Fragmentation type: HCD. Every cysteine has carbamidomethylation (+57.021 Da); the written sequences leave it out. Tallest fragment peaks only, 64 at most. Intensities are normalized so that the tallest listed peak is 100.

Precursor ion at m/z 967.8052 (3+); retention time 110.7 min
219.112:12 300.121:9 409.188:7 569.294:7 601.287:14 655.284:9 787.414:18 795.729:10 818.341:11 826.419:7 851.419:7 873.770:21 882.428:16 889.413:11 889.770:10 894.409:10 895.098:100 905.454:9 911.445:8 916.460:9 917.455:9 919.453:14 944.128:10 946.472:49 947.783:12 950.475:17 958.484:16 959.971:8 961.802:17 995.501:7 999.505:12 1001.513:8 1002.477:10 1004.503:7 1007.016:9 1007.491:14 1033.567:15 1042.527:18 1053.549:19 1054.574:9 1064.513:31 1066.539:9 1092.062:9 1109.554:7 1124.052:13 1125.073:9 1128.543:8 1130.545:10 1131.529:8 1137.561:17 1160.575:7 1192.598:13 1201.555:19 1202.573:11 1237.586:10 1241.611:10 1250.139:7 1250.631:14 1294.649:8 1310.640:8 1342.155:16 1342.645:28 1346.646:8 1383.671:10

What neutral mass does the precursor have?
Applying (m/z − 1.00728) × 3 yields 2900.394 Da.

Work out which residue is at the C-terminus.
Residue: arginine (R).

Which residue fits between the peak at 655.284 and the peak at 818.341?
The residue matching the gap of 163.057 is tyrosine (Y), residue mass 163.063.

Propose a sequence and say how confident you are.
AFPSDHYAIESQLQLHGLNIEESM[Oxidation]R (confident)

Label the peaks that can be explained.
* 895.098 = y23^3
* 946.472 = prec-CH4SO^3
* 1064.513 = y9
* 1342.645 = y23^2 iso1
* 1201.555 = y10
* 1042.527 = y18^2
* 950.475 = y16^2
* 961.802 = prec-H2O^3
* 1342.155 = y23^2
* 1007.491 = y8
* 601.287 = y10^2
* 919.453 = b16^2
* 1192.598 = y20^2
* 1124.052 = y19^2
* 219.112 = b2
* 818.341 = b7
* 1002.477 = b9
* 944.128 = y24^3
* 1241.611 = y21-NH3^2
* 894.409 = y7
* 1007.016 = y17^2
* 1092.062 = y19-CH4SO^2
* 655.284 = b6
* 300.121 = int PSD
* 1131.529 = b10
* 1004.503 = b18^2
* 995.501 = b18-H2O^2
* 409.188 = y3
* 1109.554 = b20-NH3^2